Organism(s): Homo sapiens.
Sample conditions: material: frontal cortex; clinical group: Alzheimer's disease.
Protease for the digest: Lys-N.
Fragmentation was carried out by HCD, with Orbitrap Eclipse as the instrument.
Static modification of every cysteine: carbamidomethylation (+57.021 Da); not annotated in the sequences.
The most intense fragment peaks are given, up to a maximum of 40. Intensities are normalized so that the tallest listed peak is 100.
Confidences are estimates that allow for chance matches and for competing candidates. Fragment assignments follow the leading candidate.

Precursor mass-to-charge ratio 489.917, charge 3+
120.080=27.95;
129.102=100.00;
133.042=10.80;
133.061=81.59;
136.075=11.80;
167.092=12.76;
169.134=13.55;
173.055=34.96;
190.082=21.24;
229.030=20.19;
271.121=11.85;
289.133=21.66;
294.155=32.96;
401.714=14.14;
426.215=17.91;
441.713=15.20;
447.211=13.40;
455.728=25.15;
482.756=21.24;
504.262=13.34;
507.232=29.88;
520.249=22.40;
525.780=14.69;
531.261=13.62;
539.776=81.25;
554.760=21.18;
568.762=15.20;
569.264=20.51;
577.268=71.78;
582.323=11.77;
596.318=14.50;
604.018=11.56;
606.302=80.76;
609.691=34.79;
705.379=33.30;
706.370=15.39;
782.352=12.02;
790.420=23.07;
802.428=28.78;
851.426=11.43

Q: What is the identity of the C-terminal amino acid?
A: Asparagine (N)

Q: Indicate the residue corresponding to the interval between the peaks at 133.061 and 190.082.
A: The spacing comes out at 57.021. That corresponds to glycine (G), residue mass 57.021.

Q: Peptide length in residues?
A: The peptide is 13 residues long.

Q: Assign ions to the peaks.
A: {"133.061": "y1+ +N", "190.082": "y2+ +G", "289.133": "b2+ +KC", "851.426": "b7+", "426.215": "b7++", "482.756": "b8++ +L", "539.776": "b9++ +N", "596.318": "b10++ +L", "173.055": "y2-NH3+", "271.121": "b2-H2O+", "531.261": "b9-NH3++", "133.042": "imm. C(cam)"}

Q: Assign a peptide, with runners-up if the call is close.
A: KCPNLTHLNLSGN - 99%